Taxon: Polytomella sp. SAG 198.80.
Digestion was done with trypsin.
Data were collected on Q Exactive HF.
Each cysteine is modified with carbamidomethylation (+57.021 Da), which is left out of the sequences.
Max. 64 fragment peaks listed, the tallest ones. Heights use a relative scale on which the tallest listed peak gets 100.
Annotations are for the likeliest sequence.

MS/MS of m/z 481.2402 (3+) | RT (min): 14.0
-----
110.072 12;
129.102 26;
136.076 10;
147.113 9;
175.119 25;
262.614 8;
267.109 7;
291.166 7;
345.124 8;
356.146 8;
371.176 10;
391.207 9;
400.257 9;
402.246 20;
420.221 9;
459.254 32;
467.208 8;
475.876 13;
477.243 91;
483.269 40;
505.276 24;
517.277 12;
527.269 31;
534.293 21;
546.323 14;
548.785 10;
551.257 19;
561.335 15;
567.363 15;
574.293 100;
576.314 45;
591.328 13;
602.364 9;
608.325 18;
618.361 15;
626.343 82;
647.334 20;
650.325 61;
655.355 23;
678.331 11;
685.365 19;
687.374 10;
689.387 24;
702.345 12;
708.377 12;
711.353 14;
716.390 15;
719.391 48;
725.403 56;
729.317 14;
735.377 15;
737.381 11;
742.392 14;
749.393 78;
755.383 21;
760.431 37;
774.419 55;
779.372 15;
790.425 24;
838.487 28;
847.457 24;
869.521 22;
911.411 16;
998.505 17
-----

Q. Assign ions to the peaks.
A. 626.343 y5 | 725.403 y6 | 527.269 y4 | 838.487 y7 | 175.119 y1 | 608.325 y5-H2O | 998.505 y8 | 708.377 y6-NH3 | 110.072 Imm-H

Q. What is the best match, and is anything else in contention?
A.
* VCSPCLVVTNHR	near certain, 99%

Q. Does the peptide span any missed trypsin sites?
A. No.

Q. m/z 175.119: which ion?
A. m/z 175.119 represents y1, namely the last residue (R), charge 1+.

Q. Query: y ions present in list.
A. y1, y4, y5, y6, y7 and y8.

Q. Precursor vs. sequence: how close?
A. The error is +1.5 ppm relative to the theoretical m/z of 481.2395.